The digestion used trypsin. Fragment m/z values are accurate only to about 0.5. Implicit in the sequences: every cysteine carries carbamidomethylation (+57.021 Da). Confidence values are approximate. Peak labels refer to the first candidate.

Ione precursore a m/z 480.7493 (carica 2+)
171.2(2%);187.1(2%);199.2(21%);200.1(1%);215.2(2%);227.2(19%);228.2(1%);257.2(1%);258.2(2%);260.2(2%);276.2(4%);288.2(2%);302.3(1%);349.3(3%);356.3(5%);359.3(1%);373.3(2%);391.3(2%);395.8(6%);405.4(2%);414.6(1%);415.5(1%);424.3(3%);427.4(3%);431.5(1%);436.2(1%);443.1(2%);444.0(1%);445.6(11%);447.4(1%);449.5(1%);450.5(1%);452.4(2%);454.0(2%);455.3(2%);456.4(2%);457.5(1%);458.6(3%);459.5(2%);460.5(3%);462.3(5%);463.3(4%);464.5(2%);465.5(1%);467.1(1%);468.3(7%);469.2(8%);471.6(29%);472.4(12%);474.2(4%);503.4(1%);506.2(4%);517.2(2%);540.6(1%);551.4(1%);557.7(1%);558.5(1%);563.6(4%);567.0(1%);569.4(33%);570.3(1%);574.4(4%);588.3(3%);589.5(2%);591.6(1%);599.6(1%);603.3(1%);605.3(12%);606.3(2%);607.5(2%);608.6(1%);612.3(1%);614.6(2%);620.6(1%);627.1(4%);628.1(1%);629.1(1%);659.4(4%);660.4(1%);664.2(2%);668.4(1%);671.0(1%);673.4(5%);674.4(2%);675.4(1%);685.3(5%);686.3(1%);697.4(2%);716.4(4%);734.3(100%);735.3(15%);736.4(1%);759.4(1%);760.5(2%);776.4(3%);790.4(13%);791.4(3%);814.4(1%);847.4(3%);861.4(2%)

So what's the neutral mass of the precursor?
Computed: 959.484 Da. Method: (m/z − 1.00728) × 2.

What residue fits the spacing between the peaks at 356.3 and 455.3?
The spacing comes out at 99.0. That corresponds to valine (V), residue mass 99.1.

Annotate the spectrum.
a2 (199.2); b2 (227.2); y2 (276.2); b3 (356.3); b4 (455.3); precursor-H2O^2 (471.6); y4 (506.2); y5-NH3 (588.3); y5 (605.3); y5+i (606.3); b6 (685.3); b6+i (686.3); y6-H2O (716.4); y6 (734.3); y6+i (735.3); y7 (847.4)

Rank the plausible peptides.
#1 LIEVDDEK (almost certain, 99%)